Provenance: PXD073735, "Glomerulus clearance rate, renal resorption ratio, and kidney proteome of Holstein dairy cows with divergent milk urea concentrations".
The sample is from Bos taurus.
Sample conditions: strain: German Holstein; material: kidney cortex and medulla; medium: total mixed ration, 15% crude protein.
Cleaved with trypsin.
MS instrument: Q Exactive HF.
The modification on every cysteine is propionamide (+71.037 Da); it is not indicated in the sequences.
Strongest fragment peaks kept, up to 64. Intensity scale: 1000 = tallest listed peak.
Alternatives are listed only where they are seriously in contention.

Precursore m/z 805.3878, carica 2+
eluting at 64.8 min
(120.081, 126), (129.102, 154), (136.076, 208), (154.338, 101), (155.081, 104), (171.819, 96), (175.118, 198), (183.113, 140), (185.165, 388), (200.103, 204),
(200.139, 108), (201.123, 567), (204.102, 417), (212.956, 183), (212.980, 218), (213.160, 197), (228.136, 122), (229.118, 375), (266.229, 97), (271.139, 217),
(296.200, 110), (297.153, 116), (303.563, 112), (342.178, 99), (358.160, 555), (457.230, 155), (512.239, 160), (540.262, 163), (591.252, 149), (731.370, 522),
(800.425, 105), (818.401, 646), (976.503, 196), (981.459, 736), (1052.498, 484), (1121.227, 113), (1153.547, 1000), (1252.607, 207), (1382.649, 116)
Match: N(deam)LEVTAYSPLGSSDR
Probability correct: 95%
Mods: deamidation on N1 | Mass error: -1.3 ppm | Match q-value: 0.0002 | Taxon: Bos taurus | Order taken from the database: N1-L2, P9-D14
Interpreted peaks: 136.076 -> Imm-Y, 175.118 -> y1+, 201.123 -> a2+, 229.118 -> b2+, 358.160 -> b3+, 457.230 -> b4+, 540.262 -> b5-H2O+, 731.370 -> y7+, 818.401 -> y8+, 981.459 -> y9+, 1052.498 -> y10+, 1153.547 -> y11+, 1252.607 -> y12+